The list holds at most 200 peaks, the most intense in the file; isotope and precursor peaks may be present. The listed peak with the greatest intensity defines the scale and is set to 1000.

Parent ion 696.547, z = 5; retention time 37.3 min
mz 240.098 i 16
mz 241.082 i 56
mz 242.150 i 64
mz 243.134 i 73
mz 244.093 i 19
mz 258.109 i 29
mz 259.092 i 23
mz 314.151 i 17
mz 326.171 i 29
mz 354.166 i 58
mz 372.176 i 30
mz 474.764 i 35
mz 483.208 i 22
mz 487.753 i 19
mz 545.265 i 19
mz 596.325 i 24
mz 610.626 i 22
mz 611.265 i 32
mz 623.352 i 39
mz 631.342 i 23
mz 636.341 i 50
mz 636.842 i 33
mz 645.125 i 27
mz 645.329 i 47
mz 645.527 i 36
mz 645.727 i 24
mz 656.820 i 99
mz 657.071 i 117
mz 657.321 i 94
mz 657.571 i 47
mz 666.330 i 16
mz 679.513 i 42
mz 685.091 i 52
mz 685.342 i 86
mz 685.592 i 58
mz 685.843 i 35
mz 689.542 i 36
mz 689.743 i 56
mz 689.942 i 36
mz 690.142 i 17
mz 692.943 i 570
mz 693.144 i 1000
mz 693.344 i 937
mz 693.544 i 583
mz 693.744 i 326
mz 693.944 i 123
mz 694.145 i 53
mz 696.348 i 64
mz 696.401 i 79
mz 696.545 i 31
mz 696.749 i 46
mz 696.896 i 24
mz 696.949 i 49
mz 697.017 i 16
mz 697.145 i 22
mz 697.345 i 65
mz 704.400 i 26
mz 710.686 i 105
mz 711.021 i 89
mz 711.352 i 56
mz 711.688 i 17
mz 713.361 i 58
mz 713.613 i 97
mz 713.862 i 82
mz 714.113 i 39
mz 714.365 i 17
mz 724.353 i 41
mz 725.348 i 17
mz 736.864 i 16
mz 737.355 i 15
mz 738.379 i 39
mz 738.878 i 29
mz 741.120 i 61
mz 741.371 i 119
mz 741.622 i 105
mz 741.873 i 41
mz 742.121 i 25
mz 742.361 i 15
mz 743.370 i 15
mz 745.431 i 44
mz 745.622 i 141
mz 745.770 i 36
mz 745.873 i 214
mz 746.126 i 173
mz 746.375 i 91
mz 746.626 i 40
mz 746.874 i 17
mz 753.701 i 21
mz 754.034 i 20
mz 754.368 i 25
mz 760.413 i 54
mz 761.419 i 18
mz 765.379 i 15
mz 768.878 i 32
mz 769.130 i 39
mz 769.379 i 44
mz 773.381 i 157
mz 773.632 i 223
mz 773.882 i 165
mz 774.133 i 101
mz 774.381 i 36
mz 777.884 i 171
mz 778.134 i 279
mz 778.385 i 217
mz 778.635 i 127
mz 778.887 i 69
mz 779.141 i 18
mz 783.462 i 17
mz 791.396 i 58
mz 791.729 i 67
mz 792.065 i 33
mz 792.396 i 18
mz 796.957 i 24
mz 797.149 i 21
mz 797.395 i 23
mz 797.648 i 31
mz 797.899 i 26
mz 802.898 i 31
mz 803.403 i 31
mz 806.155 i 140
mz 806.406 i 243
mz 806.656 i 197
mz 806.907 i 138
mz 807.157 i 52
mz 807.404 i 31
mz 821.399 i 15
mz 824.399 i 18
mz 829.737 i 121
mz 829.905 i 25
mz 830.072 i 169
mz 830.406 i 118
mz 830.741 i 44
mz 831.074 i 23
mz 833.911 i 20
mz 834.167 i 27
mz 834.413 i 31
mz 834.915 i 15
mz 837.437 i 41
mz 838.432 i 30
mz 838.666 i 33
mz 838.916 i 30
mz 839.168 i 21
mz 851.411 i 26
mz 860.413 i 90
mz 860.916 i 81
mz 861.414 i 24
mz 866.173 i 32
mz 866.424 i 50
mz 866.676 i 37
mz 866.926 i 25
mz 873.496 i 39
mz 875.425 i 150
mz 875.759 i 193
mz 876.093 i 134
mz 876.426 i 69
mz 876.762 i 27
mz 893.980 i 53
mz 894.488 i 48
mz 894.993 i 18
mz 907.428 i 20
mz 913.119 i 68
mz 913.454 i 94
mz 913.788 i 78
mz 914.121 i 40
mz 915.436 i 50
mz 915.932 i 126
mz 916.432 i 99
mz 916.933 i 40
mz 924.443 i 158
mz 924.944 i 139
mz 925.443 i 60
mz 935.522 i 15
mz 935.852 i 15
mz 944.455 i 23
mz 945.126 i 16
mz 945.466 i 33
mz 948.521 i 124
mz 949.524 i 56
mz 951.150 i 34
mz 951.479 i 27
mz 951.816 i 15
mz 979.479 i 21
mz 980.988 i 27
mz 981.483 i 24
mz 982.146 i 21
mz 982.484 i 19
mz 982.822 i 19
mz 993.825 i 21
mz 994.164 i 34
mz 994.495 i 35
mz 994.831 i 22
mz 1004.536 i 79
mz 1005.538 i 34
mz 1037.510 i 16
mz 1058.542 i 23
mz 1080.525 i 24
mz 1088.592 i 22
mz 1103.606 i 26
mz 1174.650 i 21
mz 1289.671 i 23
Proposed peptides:
* QELEEILHDLESRVEEEEERNQILQNEK (confidence 90%)
PTMs: none; Elemental formula: C145H236N42O57; Calculated mass: 3477.6859 Da; Matched intensity: 43%; Bonds covered: 12 of 27; Source protein: Myosin-10 (MYH10, P35580); Species: Homo sapiens; Order not fixed by the main ion series: Q1-E2, L3-E4, E5-I6, S12-E15, E19-I23, L24-K28
Interpreted peaks: 240.098 b2-H2O, 241.082 b2-NH3, 258.109 b2, 354.166 b3-NH3, 372.176 int. ELE, 483.208 b4-NH3, 487.753 b8-H2O 2+, 545.265 b9-H2O 2+, 611.265 b5-H2O, 631.342 y5, 636.341 y10 2+, 636.842 y10 2+ isotope, 645.125 y26 5+, 645.329 y26 5+ isotope, 645.527 y26 5+ 2nd isotope, 645.727 y26 5+ 3rd isotope, 666.330 b11-H2O 2+, 692.943 precursor-H2O 5+, 693.144 precursor-NH3 5+, 693.344 precursor-NH3 5+ isotope, 693.544 precursor-NH3 5+ 2nd isotope, 693.744 precursor-NH3 5+ 3rd isotope, 696.545 precursor 5+, 696.749 precursor 5+ isotope, 696.949 precursor 5+ 2nd isotope, 697.145 precursor 5+ 3rd isotope, 710.686 y17 3+, 711.021 y17 3+ isotope, 711.352 y17 3+ 2nd isotope, 711.688 y17 3+ 3rd isotope, 714.365 a6, 724.353 b6-H2O, 742.361 b6, 753.701 y18 3+, 754.034 y18 3+ isotope, 754.368 y18 3+ 2nd isotope, 765.379 y12 2+, 791.396 y19 3+, 791.729 y19 3+ isotope, 792.065 y19 3+ 2nd isotope, 792.396 y19 3+ 3rd isotope, 829.737 y20 3+, 829.905 y13 2+, 830.072 y20 3+ isotope, 830.406 y20 3+ 2nd isotope, 830.741 y20 3+ 3rd isotope, 837.437 b7-H2O, 875.425 y21 3+, 875.759 y21 3+ isotope, 876.093 y21 3+ 2nd isotope, 876.426 y21 3+ 3rd isotope, 913.119 y22 3+, 913.454 y22 3+ isotope, 913.788 y22 3+ 2nd isotope, 914.121 y22 3+ 3rd isotope, 993.825 y24 3+, 994.164 y24 3+ isotope, 994.495 y24 3+ 2nd isotope, 994.831 y24 3+ 3rd isotope

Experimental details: Species of origin: Homo sapiens. The sample: strain: HEK293T; material: cells; treatment: MAGED2 R446C bait; genotype: MAGED2 R446C. Peptides were generated by digestion with trypsin. Tandem mass spectra were obtained by HCD.